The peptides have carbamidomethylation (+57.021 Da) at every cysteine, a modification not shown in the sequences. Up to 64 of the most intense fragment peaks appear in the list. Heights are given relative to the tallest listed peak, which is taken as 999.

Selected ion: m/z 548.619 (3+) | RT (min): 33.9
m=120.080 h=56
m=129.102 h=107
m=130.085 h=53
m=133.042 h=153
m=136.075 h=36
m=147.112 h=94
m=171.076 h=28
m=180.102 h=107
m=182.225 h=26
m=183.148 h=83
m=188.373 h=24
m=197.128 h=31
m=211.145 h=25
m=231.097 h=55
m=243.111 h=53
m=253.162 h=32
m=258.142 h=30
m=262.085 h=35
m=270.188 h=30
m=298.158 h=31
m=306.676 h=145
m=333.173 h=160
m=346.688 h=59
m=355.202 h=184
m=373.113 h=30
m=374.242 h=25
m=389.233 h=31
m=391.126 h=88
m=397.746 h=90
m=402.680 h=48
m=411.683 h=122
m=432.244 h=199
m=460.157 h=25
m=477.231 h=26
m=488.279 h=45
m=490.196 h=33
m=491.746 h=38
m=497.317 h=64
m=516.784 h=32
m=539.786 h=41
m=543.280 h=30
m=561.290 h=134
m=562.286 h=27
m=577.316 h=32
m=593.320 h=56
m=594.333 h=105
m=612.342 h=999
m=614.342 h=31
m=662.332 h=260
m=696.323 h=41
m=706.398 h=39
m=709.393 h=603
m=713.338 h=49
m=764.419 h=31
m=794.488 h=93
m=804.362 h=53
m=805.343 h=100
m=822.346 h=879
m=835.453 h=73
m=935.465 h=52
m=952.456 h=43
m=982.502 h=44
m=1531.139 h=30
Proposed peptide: IRLNDPICTEVGEK, probability 99%
Modified residues: only the fixed ones
Formula: C69H118N20O24S
Intensity explained: 66%
Backbone bonds with an ion: 10 of 13
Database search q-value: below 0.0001
From protein: protein-synthesizing GTPase (eif-2gamma, Q95XR0)
Residues whose order the peaks leave open: I1-R2, L3-N4, G12-E13
What each peak is: 129.102 y1-H2O; 130.085 y1-NH3; 133.042 immonium C(cam); 147.112 y1; 183.148 internal-PI-CO; 211.145 internal-PI; 231.097 internal-TE; 253.162 b2-NH3; 258.142 y2-H2O; 262.085 internal-CT; 270.188 b2; 298.158 b5-NH3^2; 306.676 b5^2; 333.173 y3; 346.688 b6-NH3^2; 355.202 b6^2; 373.113 internal-CTE-H2O; 391.126 internal-CTE; 402.680 y7-H2O^2; 411.683 y7^2; 432.244 y4; 490.196 internal-CTEV; 497.317 b4; 543.280 y5-H2O; 561.290 y5; 594.333 b5-H2O; 612.342 b5; 662.332 y6; 709.393 b6; 804.362 y7-H2O; 805.343 y7-NH3; 982.502 b8

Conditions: This one is from Caenorhabditis elegans. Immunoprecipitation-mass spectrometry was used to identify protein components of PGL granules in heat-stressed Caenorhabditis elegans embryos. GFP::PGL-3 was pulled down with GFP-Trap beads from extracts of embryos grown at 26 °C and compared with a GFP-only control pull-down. Experimental condition: material: embryos; treatment: heat stress (26 °C); extract: GFP-Trap immunoprecipitation. Proteolysis was carried out with trypsin. Fragmentation: HCD; instrument: Orbitrap Exploris 480.